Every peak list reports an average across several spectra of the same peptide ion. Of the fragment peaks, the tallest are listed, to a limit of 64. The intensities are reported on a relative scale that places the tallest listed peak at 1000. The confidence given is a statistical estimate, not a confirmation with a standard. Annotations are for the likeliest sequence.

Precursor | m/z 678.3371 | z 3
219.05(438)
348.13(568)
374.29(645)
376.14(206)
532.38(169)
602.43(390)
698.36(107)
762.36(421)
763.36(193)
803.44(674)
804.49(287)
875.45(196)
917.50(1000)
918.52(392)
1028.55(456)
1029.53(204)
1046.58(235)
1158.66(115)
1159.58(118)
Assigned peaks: 219.05 b2; 348.13 b3; 374.29 y3; 532.38 a5; 602.43 y5; 698.36 y6-H2O; 762.36 b7; 763.36 b7 M+1; 803.44 y7; 804.49 y7 M+1; 875.45 b8; 917.50 y8; 918.52 y8 M+1; 1028.55 y9-NH3; 1029.53 y9-NH3 M+1; 1158.66 y10
Top hit: AM[Oxidation]EVLSDILQNSNLDQAR
Conf.: good, 90%
Also possible: none
Chemical formula: C83H141N25O32S
Order not fixed by the main ion series: A1-M2, V4-D7, L9-Q10, S12-N13, L14-D15, Q16-R18

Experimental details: Taxon: Zea mays. Acquired with HCD fragmentation. Fragment tolerance: 0.5 m/z.